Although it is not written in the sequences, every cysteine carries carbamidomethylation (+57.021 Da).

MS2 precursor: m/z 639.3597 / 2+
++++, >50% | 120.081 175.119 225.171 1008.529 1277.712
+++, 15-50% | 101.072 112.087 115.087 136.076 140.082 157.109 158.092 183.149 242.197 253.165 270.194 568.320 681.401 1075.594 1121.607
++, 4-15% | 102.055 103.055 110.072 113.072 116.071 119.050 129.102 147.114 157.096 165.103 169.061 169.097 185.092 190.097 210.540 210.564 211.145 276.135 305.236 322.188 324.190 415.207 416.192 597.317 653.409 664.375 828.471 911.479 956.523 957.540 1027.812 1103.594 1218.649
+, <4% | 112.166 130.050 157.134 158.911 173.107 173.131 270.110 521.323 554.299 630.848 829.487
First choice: RLPSNLFQFR
Assignment confidence: 99%
Chemical formula: C59H92N18O14; Precursor mass error: +0.6 ppm; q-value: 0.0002; Source protein: Isocitrate lyase (iclA, Q0K9L3); Taxon: Cupriavidus necator; Order not fixed by the main ion series: S4-N5
Ions assigned:
m/z 175.119: y1
m/z 322.188: y2
m/z 597.317: y4
m/z 911.479: y7
m/z 1008.529: y8
m/z 1121.607: y9
m/z 270.194: b2
m/z 568.320: b5
m/z 681.401: b6
m/z 828.471: b7
m/z 956.523: b8
m/z 1103.594: b9
m/z 157.109: y1-H2O
m/z 158.092: y1-NH3
m/z 253.165: b2-NH3
m/z 664.375: b6-NH3
m/z 242.197: a2
m/z 653.409: a6
m/z 630.848: precursor-NH3²⁺
m/z 1277.712: precursor
m/z 157.096: int PS-CO
m/z 183.149: int LP-CO
m/z 185.092: int PS
m/z 211.145: int LP
m/z 276.135: int FQ
m/z 101.072: immonium Q
m/z 112.087: immonium R-NH3
m/z 120.081: immonium F

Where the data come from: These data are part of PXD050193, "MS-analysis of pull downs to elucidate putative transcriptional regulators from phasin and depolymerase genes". Organism: Cupriavidus necator H16. The sample: strain: Re2058/pCB113 (derived from H16); material: promoter pull-down eluate from crude protein extract; medium: mineral salts medium with canola oil and urea; treatment: promoter DNA pull-down. The peptides come from proteins digested with trypsin. MS used: Q Exactive HF. Fragment peaks have been charge-reduced to 1+ wherever their charge could be determined.